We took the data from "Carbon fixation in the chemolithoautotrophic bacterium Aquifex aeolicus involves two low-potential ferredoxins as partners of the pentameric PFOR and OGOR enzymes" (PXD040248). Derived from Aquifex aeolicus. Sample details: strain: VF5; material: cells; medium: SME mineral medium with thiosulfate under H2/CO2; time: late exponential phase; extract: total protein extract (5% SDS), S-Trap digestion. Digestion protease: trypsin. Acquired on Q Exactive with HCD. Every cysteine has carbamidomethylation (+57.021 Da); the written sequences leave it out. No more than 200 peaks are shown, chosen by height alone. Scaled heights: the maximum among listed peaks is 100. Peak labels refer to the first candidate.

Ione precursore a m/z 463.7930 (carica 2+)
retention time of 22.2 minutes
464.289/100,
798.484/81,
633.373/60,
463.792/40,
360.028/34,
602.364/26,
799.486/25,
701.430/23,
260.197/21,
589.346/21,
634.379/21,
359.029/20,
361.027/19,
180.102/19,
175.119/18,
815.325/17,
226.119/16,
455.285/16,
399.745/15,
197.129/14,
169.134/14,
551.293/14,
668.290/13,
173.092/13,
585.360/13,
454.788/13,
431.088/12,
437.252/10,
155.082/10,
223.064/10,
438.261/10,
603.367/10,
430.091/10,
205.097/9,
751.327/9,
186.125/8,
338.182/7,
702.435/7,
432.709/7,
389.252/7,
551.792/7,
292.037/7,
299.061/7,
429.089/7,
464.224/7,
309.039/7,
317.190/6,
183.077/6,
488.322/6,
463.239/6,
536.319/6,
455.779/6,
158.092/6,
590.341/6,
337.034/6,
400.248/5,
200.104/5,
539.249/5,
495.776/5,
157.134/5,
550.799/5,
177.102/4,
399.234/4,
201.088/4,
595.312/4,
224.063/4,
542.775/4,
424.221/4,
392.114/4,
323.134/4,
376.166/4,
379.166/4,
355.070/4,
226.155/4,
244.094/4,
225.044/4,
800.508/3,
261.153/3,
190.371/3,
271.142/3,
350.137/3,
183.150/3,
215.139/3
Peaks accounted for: y(1) (175.119); y(3) (389.252); y(4) (488.322); y(5) (602.364); y(6) (701.430); y(7) (798.484); y(7) 2+ (399.745); b(2) (226.155); y(1)-NH3 (158.092); precursor-H2O 2+ (454.788); precursor-NH3 2+ (455.285); precursor 2+ (463.792); y(7) 2+ isotope (400.248); y(5) isotope (603.367); y(6) isotope (702.435); y(7) isotope (799.486)
Hits:
1. KPVNVLTR: secure
Formula: C41H75N13O11 | Mass error: +0.6 ppm | Share of listed intensity explained: 30% | Bond coverage: 6 of 7 | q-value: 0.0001
Probably mixed in: LM[Oxidation]EDYNK (2+, m/z 464.71): y(3) (424.221); y(4) (539.249); y(5) (668.290); y(6) (815.325)